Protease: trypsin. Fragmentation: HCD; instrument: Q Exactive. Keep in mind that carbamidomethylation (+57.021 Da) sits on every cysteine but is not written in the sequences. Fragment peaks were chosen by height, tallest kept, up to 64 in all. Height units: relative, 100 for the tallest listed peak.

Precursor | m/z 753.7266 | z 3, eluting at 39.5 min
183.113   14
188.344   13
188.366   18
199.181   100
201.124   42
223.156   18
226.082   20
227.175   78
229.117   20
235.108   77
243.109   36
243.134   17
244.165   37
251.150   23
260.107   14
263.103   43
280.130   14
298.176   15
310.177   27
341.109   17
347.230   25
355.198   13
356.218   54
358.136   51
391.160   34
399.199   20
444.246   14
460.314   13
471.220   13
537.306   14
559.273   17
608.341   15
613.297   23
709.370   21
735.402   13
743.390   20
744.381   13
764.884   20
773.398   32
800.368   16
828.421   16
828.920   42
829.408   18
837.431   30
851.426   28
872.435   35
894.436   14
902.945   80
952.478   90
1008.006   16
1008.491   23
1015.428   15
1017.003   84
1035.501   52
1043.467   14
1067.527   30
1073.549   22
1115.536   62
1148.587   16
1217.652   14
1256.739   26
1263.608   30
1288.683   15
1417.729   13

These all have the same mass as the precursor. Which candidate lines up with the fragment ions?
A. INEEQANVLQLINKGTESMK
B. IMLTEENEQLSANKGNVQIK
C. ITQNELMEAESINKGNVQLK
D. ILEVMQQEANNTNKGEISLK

Answer: D

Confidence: 0.99
Peak identities: {"183.113": "internal IS-H2O", "199.181": "a2", "201.124": "internal IS", "227.175": "b2", "229.117": "internal EV", "243.134": "internal LE", "260.107": "internal MQ", "347.230": "y3", "356.218": "b3", "460.314": "y4", "709.370": "y13++", "764.884": "y14-NH3++", "773.398": "y14++", "828.421": "y15-H2O++", "828.920": "y15-NH3++", "837.431": "y15++", "894.436": "y16-NH3++", "902.945": "y16++", "952.478": "y17++", "1008.006": "y18-H2O++", "1008.491": "y18-NH3++", "1017.003": "y18++", "1073.549": "y19++", "1217.652": "y11", "1288.683": "y12", "1417.729": "y13"}